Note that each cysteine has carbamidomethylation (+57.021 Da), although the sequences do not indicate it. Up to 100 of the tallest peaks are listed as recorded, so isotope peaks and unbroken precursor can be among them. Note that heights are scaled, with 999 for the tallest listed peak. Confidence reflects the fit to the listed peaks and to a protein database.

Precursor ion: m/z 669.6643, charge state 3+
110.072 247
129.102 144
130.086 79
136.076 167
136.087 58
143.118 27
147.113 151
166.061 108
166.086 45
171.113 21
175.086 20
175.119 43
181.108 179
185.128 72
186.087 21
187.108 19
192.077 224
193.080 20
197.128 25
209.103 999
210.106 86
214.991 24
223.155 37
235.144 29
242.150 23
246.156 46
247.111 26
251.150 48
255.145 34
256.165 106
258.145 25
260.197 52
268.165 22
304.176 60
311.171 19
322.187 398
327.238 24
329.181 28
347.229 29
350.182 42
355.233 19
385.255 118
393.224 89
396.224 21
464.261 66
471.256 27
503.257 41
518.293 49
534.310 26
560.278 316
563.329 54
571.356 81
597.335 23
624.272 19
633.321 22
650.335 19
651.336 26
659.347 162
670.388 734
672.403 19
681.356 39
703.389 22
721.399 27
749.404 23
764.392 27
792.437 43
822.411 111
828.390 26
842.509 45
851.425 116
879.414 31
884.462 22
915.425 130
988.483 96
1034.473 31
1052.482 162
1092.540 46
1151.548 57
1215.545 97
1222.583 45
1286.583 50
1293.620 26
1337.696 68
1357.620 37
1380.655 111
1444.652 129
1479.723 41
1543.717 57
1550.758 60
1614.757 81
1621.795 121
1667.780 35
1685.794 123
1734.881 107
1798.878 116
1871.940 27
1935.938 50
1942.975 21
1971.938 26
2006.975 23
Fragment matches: H immonium = 110.07, y1-H2O = 129.10, y1-NH3 = 130.09, Y immonium = 136.08, int(AV-CO) = 143.12, y1 = 147.11, int(AV) = 171.11, a2 = 181.11, int(LA) = 185.13, int(VS) = 187.11, b2 = 209.10, b2 isotope = 210.11, int(HL-CO) = 223.16, int(AAV) = 242.15, int(HL) = 251.15, int(LAA) = 256.17, int(AVS) = 258.15, y2 = 260.20, b3-H2O = 304.18, b3 = 322.19, int(AAVS) = 329.18, y3 = 347.23, int(LAAV) = 355.23, b4 = 393.22, b5 = 464.26, y5 = 518.29, b6 = 563.33, y6 = 681.36, b8-H2O = 703.39, b8 = 721.40, y7-CH4SO = 764.39, b9 = 792.44, y7 = 828.39, y8-CH4SO = 851.43, y8 = 915.43, y9-CH4SO = 988.48, y9-H2O = 1034.47, y9 = 1052.48, y10-CH4SO = 1151.55, y10 = 1215.55, y11-CH4SO = 1222.58, y11 = 1286.58, y12-CH4SO = 1293.62, y12 = 1357.62, y13-CH4SO = 1380.66, y13 = 1444.65, y14-CH4SO = 1479.72, y14 = 1543.72, y15-CH4SO = 1550.76, y15 = 1614.76, y16-CH4SO = 1621.80, y16-H2O = 1667.78, y16 = 1685.79, y17-CH4SO = 1734.88, y17 = 1798.88, y18-CH4SO = 1871.94, y18 = 1935.94, precursor = 2006.98
Match: AHLAAVSAAYHSM[+15.9949]YGNSLK
How sure: 99%
Modifications: oxidation on M13
Formula: C88H135N25O27S
Theoretical neutral mass: 2005.9680 Da
Precursor error: +1.5 ppm
Protein: Annexin (LOC107789616, A0A1S3ZQZ9)
Residues: 200-218
Observed mass: 2005.971 Da

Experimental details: Sampled organism(s): Nicotiana benthamiana. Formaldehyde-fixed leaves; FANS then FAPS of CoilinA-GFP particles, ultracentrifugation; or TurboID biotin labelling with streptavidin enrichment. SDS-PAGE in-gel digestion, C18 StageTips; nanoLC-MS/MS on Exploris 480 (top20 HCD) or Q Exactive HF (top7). Sample conditions: material: leaf; extract: streptavidin-enriched biotinylated proteins; treatment: biotin labelling; method: Q Exactive HF, top7; pooled peak list. Enzyme used for proteolysis: trypsin. The software merged each recognised isotope cluster into one peak at charge 1.